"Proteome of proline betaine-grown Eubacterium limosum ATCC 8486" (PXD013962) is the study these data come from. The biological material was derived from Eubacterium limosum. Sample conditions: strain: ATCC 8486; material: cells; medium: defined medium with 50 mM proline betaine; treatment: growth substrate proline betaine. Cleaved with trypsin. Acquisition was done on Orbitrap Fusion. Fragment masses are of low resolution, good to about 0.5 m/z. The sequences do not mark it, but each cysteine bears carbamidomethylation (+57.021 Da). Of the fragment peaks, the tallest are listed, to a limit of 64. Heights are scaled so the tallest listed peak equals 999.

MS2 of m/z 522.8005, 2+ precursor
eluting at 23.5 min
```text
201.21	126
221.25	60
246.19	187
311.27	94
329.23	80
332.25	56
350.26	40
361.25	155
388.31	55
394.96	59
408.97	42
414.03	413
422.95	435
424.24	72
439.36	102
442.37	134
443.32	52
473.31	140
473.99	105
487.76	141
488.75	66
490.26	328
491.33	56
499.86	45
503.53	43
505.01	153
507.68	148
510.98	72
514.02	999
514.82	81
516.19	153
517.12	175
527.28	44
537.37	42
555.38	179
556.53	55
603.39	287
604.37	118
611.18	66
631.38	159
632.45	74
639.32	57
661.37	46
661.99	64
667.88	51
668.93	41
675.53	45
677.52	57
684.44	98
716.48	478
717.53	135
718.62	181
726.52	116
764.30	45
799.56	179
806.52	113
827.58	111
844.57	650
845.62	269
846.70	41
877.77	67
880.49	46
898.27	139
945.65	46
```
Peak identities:
246.19: y2 +VK
361.25: y3 +D
490.26: y4 +E
603.39: y5 +I
716.48: y6 +L
844.57: y7 +Q
422.95: y7++
945.65: y8 +T
201.21: b2 +VT
329.23: b3 +Q
442.37: b4 +L
555.38: b5 +I
684.44: b6 +E
799.56: b7 +D
414.03: y7-H2O++
311.27: b3-H2O
424.24: b4-H2O
537.37: b5-H2O
880.49: b8-H2O
473.31: y4-NH3 or y8++
514.02: precursor-H2O++
443.32: b4 13C
491.33: y4 13C
556.53: b5 13C
604.37: y5 13C
717.53: y6 13C
845.62: y7 13C
Peptide call: VTQLIEDVK
Match confidence: almost certain
Modified residues: none
Molecular formula: C46H81N11O16
Share of listed intensity explained: 65%
Bonds covered: 7 of 8
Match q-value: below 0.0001
Source protein: Large ribosomal subunit protein bL12 (rplL, A0A0U3G159)
Location: 5-13
Residues whose order the peaks leave open: V8-K9